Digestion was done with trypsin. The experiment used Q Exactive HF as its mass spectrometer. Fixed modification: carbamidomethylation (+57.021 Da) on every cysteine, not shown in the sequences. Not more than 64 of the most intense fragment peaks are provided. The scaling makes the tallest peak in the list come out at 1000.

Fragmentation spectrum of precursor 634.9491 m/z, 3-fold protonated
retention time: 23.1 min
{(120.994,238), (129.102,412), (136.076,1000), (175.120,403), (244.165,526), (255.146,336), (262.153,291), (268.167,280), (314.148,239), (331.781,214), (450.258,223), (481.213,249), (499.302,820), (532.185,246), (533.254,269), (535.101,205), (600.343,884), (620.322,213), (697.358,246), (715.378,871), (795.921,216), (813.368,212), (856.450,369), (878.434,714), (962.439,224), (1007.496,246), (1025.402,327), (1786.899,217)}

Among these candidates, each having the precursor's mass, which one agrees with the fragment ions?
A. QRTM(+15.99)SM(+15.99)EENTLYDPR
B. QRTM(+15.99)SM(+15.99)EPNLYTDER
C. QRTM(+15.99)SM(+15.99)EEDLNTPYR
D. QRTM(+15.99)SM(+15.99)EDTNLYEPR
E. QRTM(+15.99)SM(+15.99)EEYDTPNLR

Candidate E.

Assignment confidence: confident, 99%
Fragment assignments:
m/z 136.076: immonium Y
m/z 175.120: y1
m/z 499.302: y4
m/z 533.254: b4
m/z 600.343: y5
m/z 697.358: y6-H2O
m/z 715.378: y6
m/z 878.434: y7
m/z 1007.496: y8
m/z 1025.402: b8